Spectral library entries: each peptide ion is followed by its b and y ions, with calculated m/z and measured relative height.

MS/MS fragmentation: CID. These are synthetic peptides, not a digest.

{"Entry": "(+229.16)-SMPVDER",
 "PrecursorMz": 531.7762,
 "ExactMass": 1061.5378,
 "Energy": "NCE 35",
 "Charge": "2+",
 "data": [[175.119,11,"y1"],[304.162,94,"y2"],[317.202,3,"b1"],[448.243,9,"b2"],[615.310,3,"y5"],[644.364,5,"b4"],[746.350,1,"y6"],[759.391,100,"b5"],[888.433,6,"b6"]]}

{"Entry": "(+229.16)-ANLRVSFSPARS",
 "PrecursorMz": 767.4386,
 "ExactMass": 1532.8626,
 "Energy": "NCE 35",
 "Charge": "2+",
 "data": [[301.207,2,"b1"],[415.250,4,"b2"],[430.241,3,"y4"],[517.273,2,"y5"],[528.334,3,"b3"],[552.822,2,"b8++"],[560.317,1,"y10++"],[601.348,4,"b9++"],[617.339,2,"y11++"],[636.867,5,"b10++"],[664.341,2,"y6"],[684.435,7,"b4"],[714.917,100,"b11++"],[751.373,6,"y7"],[783.504,1,"b5"],[850.442,6,"y8"],[870.536,1,"b6"],[1017.604,2,"b7"],[1104.636,5,"b8"],[1272.726,3,"b10"]]}

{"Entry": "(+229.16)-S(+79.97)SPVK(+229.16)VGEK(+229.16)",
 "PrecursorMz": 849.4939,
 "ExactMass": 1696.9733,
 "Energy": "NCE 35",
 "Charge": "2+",
 "data": [[331.208,3,"y4++"],[376.276,58,"y1"],[397.169,13,"b1"],[484.201,11,"b2"],[505.318,15,"y2"],[509.837,3,"y5++"],[519.293,3,"b5++"],[559.371,3,"y6++"],[562.340,54,"y3"],[568.828,3,"b6++"],[581.253,4,"b3"],[597.338,5,"b7++"],[607.897,23,"y7++"],[651.413,67,"y8++"],[661.408,100,"y4"],[680.322,8,"b4"],[1018.666,14,"y5"],[1037.580,17,"b5"],[1136.648,26,"b6"],[1214.787,48,"y7"],[1301.819,39,"y8"],[1322.712,11,"b8"]]}

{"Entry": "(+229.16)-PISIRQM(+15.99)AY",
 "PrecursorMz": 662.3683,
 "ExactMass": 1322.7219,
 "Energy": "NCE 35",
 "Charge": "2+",
 "data": [[253.118,5,"y2"],[327.223,2,"b1"],[398.766,11,"b5++"],[399.202,8,"y6++"],[400.154,2,"y3"],[440.307,25,"b2"],[442.718,1,"y7++"],[462.795,14,"b6++"],[499.260,5,"y8++"],[527.339,39,"b3"],[528.212,17,"y4"],[536.313,36,"b7++"],[571.831,100,"b8++"],[640.423,41,"b4"],[684.313,9,"y5"],[796.524,18,"b5"],[797.397,13,"y6"],[884.429,26,"y7"],[924.583,4,"b6"],[997.514,8,"y8"],[1142.655,2,"b8"]]}

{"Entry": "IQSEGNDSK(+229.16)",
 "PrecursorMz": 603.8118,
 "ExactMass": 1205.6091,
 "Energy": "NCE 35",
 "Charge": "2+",
 "data": [[242.150,29,"b2"],[329.182,10,"b3"],[346.692,2,"y4++"],[375.203,3,"y5++"],[376.276,25,"y1"],[439.724,12,"y6++"],[458.225,11,"b4"],[463.308,37,"y2"],[483.241,28,"y7++"],[547.270,15,"y8++"],[578.335,25,"y3"],[629.289,5,"b6"],[692.378,6,"y4"],[744.316,11,"b7"],[749.399,37,"y5"],[831.348,7,"b8"],[878.442,16,"y6"],[965.474,100,"y7"]]}

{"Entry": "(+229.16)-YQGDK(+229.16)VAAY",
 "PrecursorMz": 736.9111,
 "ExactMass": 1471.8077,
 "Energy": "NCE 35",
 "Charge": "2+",
 "data": [[393.234,10,"b1"],[476.769,1,"y7++"],[521.292,7,"b2"],[525.803,21,"b5++"],[540.798,1,"y8++"],[575.337,36,"b6++"],[578.314,2,"b3"],[610.856,34,"b7++"],[646.374,100,"b8++"],[693.341,53,"b4"],[780.482,38,"y5"],[895.509,2,"y6"],[952.530,9,"y7"],[1080.589,10,"y8"]]}

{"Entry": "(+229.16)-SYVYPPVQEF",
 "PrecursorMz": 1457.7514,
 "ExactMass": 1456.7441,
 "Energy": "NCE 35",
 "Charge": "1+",
 "data": [[480.266,10,"b2"],[579.334,30,"b3"],[619.309,3,"y5"],[716.361,100,"y6"],[742.397,79,"b4"],[839.450,8,"b5"],[879.425,16,"y7"],[936.503,1,"b6"],[1035.571,23,"b7"],[1141.556,2,"y9"],[1163.630,20,"b8"],[1292.672,28,"b9"]]}

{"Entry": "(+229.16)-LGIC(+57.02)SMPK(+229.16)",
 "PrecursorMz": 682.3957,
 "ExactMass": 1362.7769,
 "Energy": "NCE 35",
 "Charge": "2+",
 "data": [[343.254,20,"b1"],[376.276,14,"y1"],[400.276,27,"b2"],[473.328,100,"y2"],[513.360,29,"b3"],[604.369,14,"y3"],[673.390,25,"b4"],[691.401,13,"y4"],[760.422,26,"b5"],[851.432,46,"y5"],[891.463,48,"b6"],[964.516,9,"y6"],[988.516,2,"b7"],[1021.537,44,"y7"]]}

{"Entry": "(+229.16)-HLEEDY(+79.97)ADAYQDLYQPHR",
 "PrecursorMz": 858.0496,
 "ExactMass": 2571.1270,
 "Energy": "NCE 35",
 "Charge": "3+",
 "data": [[312.178,2,"y2"],[367.229,4,"b1"],[407.222,5,"y6++"],[409.231,49,"y3"],[427.216,4,"b5++"],[464.735,1,"y7++"],[480.313,4,"b2"],[528.765,4,"y8++"],[537.289,20,"y4"],[548.731,15,"b6++"],[584.250,7,"b7++"],[609.356,7,"b3"],[610.296,8,"y9++"],[641.763,54,"b8++"],[645.815,6,"y10++"],[677.282,49,"b9++"],[700.353,34,"y5"],[703.328,4,"y11++"],[738.398,8,"b4"],[758.813,7,"b10++"],[813.437,25,"y6"],[822.843,19,"b11++"],[880.356,100,"b12++"],[928.464,32,"y7"],[936.898,36,"b13++"],[1018.430,21,"b14++"],[1056.522,21,"y8"],[1082.459,36,"b15++"],[1096.455,5,"b6"],[1103.460,2,"y17++"],[1130.985,2,"b16++"],[1167.492,9,"b7"],[1199.515,19,"b17++"],[1219.585,9,"y9"],[1282.519,18,"b8"],[1290.623,3,"y10"],[1353.556,23,"b9"],[1405.650,2,"y11"],[1516.620,11,"b10"],[1644.678,2,"b11"],[1759.705,1,"b12"]]}

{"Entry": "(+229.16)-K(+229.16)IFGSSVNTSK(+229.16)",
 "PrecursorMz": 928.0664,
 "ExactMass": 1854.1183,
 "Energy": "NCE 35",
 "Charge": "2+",
 "data": [[376.276,67,"y1"],[463.308,15,"y2"],[476.269,3,"y7++"],[496.321,2,"b5++"],[504.780,1,"y8++"],[539.837,1,"b6++"],[564.355,14,"y3"],[587.428,100,"b1"],[589.371,6,"b7++"],[634.856,4,"y10++"],[646.392,7,"b8++"],[678.398,25,"y4"],[696.916,3,"b9++"],[700.512,57,"b2"],[740.432,10,"b10++"],[777.467,11,"y5"],[847.581,30,"b3"],[864.499,24,"y6"],[904.602,24,"b4"],[951.531,11,"y7"],[991.634,12,"b5"],[1008.552,36,"y8"],[1078.666,13,"b6"],[1155.621,53,"y9"],[1177.734,15,"b7"],[1268.705,53,"y10"],[1291.777,17,"b8"],[1392.825,7,"b9"],[1479.857,28,"b10"]]}

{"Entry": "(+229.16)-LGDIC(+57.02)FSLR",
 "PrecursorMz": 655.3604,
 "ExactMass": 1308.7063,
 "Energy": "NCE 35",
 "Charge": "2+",
 "data": [[288.203,2,"y2"],[343.254,9,"b1"],[375.235,2,"y3"],[400.276,4,"b2"],[515.303,98,"b3"],[522.303,4,"y4"],[628.387,13,"b4"],[682.334,6,"y5"],[788.417,15,"b5"],[795.418,100,"y6"],[910.445,4,"y7"],[935.486,10,"b6"],[967.467,25,"y8"],[1022.518,13,"b7"],[1135.602,9,"b8"]]}

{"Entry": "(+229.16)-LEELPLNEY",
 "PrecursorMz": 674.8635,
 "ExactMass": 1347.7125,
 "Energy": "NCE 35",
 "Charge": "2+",
 "data": [[311.124,3,"y2"],[343.254,3,"b1"],[425.167,5,"y3"],[472.297,5,"b2"],[601.339,6,"b3"],[635.304,52,"y5"],[714.424,100,"b4"],[748.388,3,"y6"],[924.560,19,"b6"],[1038.603,13,"b7"],[1167.646,3,"b8"]]}